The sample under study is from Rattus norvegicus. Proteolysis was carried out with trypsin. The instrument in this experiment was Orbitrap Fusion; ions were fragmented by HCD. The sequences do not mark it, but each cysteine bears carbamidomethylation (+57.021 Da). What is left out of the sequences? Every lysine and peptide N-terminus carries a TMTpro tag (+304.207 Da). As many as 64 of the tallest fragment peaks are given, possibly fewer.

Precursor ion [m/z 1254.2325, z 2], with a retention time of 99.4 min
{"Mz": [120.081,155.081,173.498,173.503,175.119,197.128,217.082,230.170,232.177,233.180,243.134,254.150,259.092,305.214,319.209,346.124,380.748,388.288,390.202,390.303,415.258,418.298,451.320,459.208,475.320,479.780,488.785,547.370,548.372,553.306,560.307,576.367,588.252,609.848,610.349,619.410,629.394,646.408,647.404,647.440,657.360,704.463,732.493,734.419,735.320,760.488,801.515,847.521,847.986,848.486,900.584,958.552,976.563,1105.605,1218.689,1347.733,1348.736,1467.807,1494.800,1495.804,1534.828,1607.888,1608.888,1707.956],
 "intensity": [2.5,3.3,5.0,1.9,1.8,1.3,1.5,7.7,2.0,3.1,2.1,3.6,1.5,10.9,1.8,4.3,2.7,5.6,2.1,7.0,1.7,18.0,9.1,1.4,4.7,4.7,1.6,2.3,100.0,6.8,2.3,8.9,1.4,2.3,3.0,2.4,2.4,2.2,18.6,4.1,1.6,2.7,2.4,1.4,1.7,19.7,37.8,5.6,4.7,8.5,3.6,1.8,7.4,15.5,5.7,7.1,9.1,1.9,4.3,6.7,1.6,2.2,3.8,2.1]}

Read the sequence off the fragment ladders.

Precursor at m/z 1254.2325 and 2+, hence neutral mass 2506.450 Da.

y ladder (C-terminus first), start = water + proton (19.018):
y1 451.320: +432.302 = K(+304.21)
y2 548.372: +97.052 = P
y3 647.440: +99.068 = V
y4 704.463: +57.023 = G
y5 801.515: +97.052 = P
y6 900.584: +99.069 = V
Gap from the last y ion to MH+: 1606.87 = a gap, left open

We read the b series from the N-terminus, starting from a proton (1.007):
b1 418.298: +417.291 = L/I with the terminal +304.21
b2 475.320: +57.022 = G
b3 576.367: +101.047 = T
b4 647.404: +71.037 = A
b5 760.488: +113.084 = L/I
b6 847.521: +87.033 = S
b7 976.563: +129.042 = E
b8 1105.605: +129.042 = E
b9 1218.689: +113.084 = L/I
b10 1347.733: +129.044 = E
b11 1494.800: +147.067 = F
b12 1607.888: +113.088 = L/I

Sequence matched: LGTAISEEIEFIVPGVPK (theoretical mass 2506.454 Da). The steps do not tell L from I, so the letters chosen there are not shown by the ladders.

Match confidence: 99%
Peak annotations:
| m/z | ion |
|---|---|
| 451.320 | y1 |
| 548.372 | y2 |
| 647.440 | y3 |
| 704.463 | y4 |
| 801.515 | y5 |
| 900.584 | y6 |
| 418.298 | b1 |
| 475.320 | b2 |
| 576.367 | b3 |
| 647.404 | b4 |
| 760.488 | b5 |
| 847.521 | b6 |
| 976.563 | b7 |
| 1105.605 | b8 |
| 1218.689 | b9 |
| 1347.733 | b10 |
| 1494.800 | b11 |
| 1607.888 | b12 |
| 629.394 | b4-H2O |
| 958.552 | b7-H2O |
| 390.303 | a1 |
| 619.410 | a4 |
| 732.493 | a5 |
| 155.081 | internal PG |
| 197.128 | internal VP |
| 217.082 | internal SE |
| 243.134 | internal EI |
| 254.150 | internal VPG |
| 259.092 | internal EE |
| 346.124 | internal SEE |
| 390.202 | internal IEF |
| 459.208 | internal ISEE |
| 120.081 | Imm-F |
| 305.214 | tag ion |
| 1348.736 | b10 13C |
| 1495.804 | b11 13C |
| 1608.888 | b12 13C |